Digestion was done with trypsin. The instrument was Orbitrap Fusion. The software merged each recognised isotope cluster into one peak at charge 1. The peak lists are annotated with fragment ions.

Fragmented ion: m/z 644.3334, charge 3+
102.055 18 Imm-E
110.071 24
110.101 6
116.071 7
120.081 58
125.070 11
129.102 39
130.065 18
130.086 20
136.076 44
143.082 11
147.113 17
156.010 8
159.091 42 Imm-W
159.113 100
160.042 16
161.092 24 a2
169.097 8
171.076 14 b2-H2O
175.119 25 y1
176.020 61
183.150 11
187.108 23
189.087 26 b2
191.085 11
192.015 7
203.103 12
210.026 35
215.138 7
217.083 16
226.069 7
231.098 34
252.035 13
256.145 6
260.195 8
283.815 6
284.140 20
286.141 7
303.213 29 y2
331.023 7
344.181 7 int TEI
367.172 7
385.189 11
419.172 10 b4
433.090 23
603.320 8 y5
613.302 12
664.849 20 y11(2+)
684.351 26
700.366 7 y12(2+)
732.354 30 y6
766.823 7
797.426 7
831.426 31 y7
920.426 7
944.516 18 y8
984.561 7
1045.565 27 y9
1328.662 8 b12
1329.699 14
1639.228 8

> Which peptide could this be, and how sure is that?
  TSTEIAPWTLVEANDKR, probability 0.99